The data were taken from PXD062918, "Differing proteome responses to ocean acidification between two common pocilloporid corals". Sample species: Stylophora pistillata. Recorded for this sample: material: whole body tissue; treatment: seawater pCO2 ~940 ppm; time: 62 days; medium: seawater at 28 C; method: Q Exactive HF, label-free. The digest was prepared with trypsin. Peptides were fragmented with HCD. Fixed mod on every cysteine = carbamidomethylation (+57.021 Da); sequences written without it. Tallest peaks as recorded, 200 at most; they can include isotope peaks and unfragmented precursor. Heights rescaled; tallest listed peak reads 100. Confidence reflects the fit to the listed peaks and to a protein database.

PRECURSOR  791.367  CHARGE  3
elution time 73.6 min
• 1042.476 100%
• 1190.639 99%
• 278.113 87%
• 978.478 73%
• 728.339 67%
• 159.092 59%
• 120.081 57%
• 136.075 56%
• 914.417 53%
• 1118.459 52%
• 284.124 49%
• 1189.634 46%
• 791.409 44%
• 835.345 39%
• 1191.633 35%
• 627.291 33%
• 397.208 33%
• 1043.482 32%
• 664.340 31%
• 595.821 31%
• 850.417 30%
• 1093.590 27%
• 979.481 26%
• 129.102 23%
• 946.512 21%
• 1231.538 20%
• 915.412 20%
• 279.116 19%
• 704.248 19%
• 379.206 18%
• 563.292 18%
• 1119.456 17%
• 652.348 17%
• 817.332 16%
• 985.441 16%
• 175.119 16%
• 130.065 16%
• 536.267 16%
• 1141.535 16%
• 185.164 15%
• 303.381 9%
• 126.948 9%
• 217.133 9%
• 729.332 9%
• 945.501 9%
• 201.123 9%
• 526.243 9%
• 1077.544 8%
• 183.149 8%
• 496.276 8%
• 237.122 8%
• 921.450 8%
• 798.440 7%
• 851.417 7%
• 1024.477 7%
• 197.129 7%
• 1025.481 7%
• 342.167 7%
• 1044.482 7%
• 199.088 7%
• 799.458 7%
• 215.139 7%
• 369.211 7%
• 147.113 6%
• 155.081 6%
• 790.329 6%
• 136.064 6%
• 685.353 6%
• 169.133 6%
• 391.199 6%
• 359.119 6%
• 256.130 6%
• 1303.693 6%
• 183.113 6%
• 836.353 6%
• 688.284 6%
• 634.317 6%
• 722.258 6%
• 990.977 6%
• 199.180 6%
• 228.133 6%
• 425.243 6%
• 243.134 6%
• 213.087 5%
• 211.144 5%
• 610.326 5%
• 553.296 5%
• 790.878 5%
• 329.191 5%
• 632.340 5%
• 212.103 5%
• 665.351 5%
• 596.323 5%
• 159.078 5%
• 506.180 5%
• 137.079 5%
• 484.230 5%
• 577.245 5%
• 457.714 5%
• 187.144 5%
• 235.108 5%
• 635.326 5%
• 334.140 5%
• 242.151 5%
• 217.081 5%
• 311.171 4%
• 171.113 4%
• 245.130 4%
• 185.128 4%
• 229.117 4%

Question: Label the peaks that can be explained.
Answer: 120.081 imm(F), 159.092 imm(W), 175.119 y_1, 183.113 b_2-H2O, 201.123 b_2, 228.133 int(VGA), 284.124 int(PGE), 359.119 int(DDQ), 379.206 y_3, 397.208 int(PGEL), 457.714 y_7^2, 484.230 y_8-H2O^2, 496.276 int(PGELV), 526.243 y_4, 553.296 int(PGELVG), 563.292 y_5-CH4SO, 627.291 y_5, 664.340 y_6-CH4SO, 688.284 b_6, 728.339 y_6, 817.332 b_7-H2O, 835.345 b_7, 836.353 b_7 isotope, 850.417 y_7-CH4SO, 851.417 y_7-CH4SO isotope, 914.417 y_7, 915.412 y_7 isotope, 921.450 y_8-CH4SO, 978.478 y_9-CH4SO, 979.481 y_9-CH4SO isotope, 1042.476 y_9, 1043.482 y_9 isotope, 1044.482 y_9 2nd isotope, 1077.544 y_10-CH4SO, 1118.459 b_10, 1119.456 b_10 isotope, 1141.535 y_10, 1231.538 b_11

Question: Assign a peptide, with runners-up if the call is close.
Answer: {"ISEDDQFPGELVGAWTTM(+15.99)FGR": "99%"}
Looks chimeric with: YNLPFFLENLGPR [z=2] - 278.113 b_2, 329.191 y_3, 391.199 b_3, 798.440 y_7, 1189.634 y_10